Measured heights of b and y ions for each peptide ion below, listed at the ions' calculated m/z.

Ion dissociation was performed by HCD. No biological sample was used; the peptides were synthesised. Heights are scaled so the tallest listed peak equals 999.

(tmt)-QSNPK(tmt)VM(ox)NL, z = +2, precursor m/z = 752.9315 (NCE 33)
	246.145(30) [y2]
	358.229(819) [b1]
	393.180(60) [y3]
	445.261(380) [b2]
	473.783(30) [y6++]
	507.311(569) [b5++]
	556.845(999) [b6++]
	559.304(879) [b3]
	630.363(400) [b7++]
	687.384(420) [b8++]
	946.559(250) [y6]
	1013.614(70) [b5]
	1060.602(70) [y7]
	1112.683(70) [b6]
	1147.634(200) [y8]

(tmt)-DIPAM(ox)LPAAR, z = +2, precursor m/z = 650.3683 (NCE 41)
	175.119(300) [y1]
	246.156(30) [y2]
	345.197(999) [b1]
	414.246(180) [y4]
	458.281(410) [b2]
	527.330(100) [y5]
	555.334(40) [b3]
	626.371(230) [b4]
	773.406(70) [b5]
	842.455(30) [y8]
	886.491(30) [b6]
	955.539(20) [y9]

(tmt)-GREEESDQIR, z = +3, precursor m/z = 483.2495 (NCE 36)
	175.119(310) [y1]
	222.150(70) [b2++]
	286.671(40) [b3++]
	288.203(60) [y2]
	351.193(90) [b4++]
	415.714(80) [b5++]
	416.262(340) [y3]
	459.230(60) [b6++]
	516.743(999) [b7++]
	531.289(100) [y4]
	580.773(470) [b8++]
	581.278(180) [y9++]
	618.321(260) [y5]
	637.315(110) [b9++]
	747.363(140) [y6]
	876.406(70) [y7]
	1005.448(50) [y8]
	1032.479(30) [b7]
	1160.538(30) [b8]

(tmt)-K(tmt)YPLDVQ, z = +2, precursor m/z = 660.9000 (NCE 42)
	147.076(90) [y1]
	246.145(10) [y2]
	480.818(110) [b4++]
	538.331(999) [b5++]
	571.309(10) [y5]
	587.428(130) [b1]
	587.865(20) [b6++]
	750.491(40) [b2]
	847.544(10) [b3]
	1075.655(30) [b5]

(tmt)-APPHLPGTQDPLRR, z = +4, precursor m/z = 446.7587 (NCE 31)
	175.119(210) [y1]
	271.182(430) [y4++]
	301.207(470) [b1]
	316.690(629) [b4++]
	347.193(70) [y9+++]
	373.232(50) [b5++]
	398.260(390) [b2]
	443.249(30) [y7++]
	471.759(80) [y8++]
	495.313(130) [b3]
	520.286(999) [y9++]
	541.357(270) [y4]
	576.828(100) [y10++]
	622.335(20) [b10++]
	632.372(180) [b4]
	645.357(20) [y11++]
	656.384(20) [y5]
	745.456(50) [b5]
	942.512(10) [y8]

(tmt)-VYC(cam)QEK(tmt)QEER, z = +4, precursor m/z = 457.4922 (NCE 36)
	175.119(629) [y1]
	304.162(340) [y2]
	433.204(70) [y3]
	459.764(400) [y5++]
	492.302(999) [b2]
	524.285(639) [y6++]
	561.263(130) [y4]
	588.315(350) [y7++]
	652.333(80) [b3]
	668.330(659) [y8++]

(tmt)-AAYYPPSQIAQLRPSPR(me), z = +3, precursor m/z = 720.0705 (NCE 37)
	189.135(160) [y1]
	286.187(60) [y2]
	301.207(290) [b1]
	313.690(10) [y5++]
	370.232(30) [y6++]
	372.244(330) [b2]
	434.262(10) [y7++]
	469.780(20) [y8++]
	470.272(270) [y4]
	526.322(20) [y9++]
	535.308(649) [b3]
	590.352(20) [y10++]
	626.373(10) [y5]
	633.867(30) [y11++]
	682.394(120) [y12++]
	698.371(999) [b4]
	730.920(859) [y13++]
	739.457(10) [y6]
	795.424(20) [b5]
	812.452(220) [y14++]
	844.970(50) [b13++]
	867.516(10) [y7]
	893.984(150) [y15++]
	929.502(200) [y16++]
	937.012(20) [b15++]
	938.553(20) [y8]
	979.509(40) [b7]
	985.539(20) [b16++]
	1051.637(10) [y9]
	1107.567(60) [b8]
	1291.688(30) [b10]
	1363.781(30) [y12]
	1460.833(60) [y13]

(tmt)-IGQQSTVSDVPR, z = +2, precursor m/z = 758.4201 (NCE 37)
	175.119(300) [y1]
	272.172(340) [y2]
	343.254(240) [b1]
	371.240(999) [y3]
	400.276(120) [b2]
	486.267(30) [y4]
	528.334(190) [b3]
	573.299(70) [y5]
	656.393(190) [b4]
	672.367(50) [y6]
	743.425(160) [b5]
	773.415(60) [y7]
	844.473(220) [b6]
	860.447(100) [y8]
	943.541(100) [b7]
	988.506(90) [y9]
	1030.573(50) [b8]
	1116.564(50) [y10]
	1145.600(779) [b9]
	1173.586(410) [y11]
	1244.668(90) [b10]
	1341.721(90) [b11]

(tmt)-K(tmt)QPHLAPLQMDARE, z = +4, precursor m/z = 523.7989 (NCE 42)
	148.060(20) [y1]
	294.218(50) [b1++]
	304.162(20) [y2]
	317.204(100) [b4+++]
	354.899(40) [b5+++]
	358.247(320) [b2++]
	375.199(380) [y3]
	378.578(40) [b6+++]
	406.773(80) [b3++]
	475.303(999) [b4++]
	490.226(90) [y4]
	531.845(190) [b5++]
	567.363(160) [b6++]
	587.428(40) [b1]
	621.266(90) [y5]
	672.432(10) [b8++]
	715.487(40) [b2]
	749.325(110) [y6]
	862.409(50) [y7]
	949.598(10) [b4]
	959.461(50) [y8]

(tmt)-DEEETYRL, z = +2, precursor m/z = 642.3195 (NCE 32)
	132.102(70) [y1]
	288.203(40) [y2]
	345.197(360) [b1]
	451.266(100) [y3]
	474.240(290) [b2]
	552.314(350) [y4]
	576.772(490) [b7++]
	603.282(470) [b3]
	681.357(230) [y5]
	732.325(919) [b4]
	810.399(220) [y6]
	833.373(999) [b5]
	939.442(519) [y7]
	996.436(360) [b6]